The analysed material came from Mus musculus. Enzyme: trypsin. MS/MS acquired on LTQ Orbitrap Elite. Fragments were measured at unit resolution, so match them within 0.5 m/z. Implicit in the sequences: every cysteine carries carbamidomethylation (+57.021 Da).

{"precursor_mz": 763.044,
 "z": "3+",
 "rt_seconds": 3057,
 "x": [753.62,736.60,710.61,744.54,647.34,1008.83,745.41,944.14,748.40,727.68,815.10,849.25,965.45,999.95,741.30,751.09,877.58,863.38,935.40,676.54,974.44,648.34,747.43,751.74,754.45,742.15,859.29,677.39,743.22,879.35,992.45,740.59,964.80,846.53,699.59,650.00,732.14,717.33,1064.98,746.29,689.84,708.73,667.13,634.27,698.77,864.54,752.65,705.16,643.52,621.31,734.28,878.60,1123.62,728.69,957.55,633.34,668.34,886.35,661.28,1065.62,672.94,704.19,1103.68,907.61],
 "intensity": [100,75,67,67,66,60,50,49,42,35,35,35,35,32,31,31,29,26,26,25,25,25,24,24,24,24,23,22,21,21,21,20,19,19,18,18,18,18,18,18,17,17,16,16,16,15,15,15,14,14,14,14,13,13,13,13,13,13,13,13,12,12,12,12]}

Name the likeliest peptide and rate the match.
{"SALEEEKRQLEQENEDLAR": "99%"}

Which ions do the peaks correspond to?
717.33: y6
846.53: y7
974.44: y8
751.09: y12(2+)
815.10: y13(2+)
879.35: y14(2+)
944.14: y15(2+)
1008.83: y16(2+)
1064.98: y17(2+)
710.61: y17(3+)
907.61: b15(2+)
672.94: y11(2+) or y16(3+)

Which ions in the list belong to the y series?
y6, y7, y8, y12, y13, y14, y15, y16 and y17.

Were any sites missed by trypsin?
2 found, after K7 and R8.

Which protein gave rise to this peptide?
Myocilin (Myoc, O70624), residues 136 to 154; the same sequence is also encoded elsewhere (other genes: 1).